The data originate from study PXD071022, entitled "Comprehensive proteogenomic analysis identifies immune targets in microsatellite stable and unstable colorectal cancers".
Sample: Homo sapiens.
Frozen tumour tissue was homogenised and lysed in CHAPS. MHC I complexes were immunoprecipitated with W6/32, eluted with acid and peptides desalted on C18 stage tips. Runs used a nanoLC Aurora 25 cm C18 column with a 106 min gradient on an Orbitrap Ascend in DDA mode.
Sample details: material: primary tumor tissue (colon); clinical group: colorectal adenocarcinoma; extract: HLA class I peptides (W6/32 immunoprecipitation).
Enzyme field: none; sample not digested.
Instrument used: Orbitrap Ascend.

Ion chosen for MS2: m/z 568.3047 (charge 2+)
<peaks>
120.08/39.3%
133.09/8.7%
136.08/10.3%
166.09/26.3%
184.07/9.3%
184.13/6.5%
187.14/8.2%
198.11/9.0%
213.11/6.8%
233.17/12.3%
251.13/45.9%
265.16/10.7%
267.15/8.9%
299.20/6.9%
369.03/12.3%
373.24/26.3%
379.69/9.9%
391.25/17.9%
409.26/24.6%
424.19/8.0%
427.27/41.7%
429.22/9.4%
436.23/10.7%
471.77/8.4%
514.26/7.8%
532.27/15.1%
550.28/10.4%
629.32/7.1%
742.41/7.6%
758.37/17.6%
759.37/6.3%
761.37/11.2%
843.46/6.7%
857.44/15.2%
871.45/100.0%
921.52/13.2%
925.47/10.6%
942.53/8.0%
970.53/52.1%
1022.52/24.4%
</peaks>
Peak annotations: immonium F 120.08, y1 166.09, y2 265.16, b7++ 436.23, b5 629.32, b6 742.41, PMRMLE internal 758.37, a7 843.46, b7 871.45, y7 925.47, a8 942.53, b8 970.53, y8 1022.52
Candidates: {"LPMRMLEVF": 0.99}
Modified residues: none | Elemental formula: C52H86N12O12S2 | Calculated monoisotopic mass: 1134.5930 Da | Mass error: +1.7 ppm | From protein: Ubiquitin-protein ligase E3C (UBE3C, Q15386) | Protein positions: 167-175 | Protein's organism: Homo sapiens | Measured neutral mass: 1134.595 Da | Residues whose order the peaks leave open: M3-M5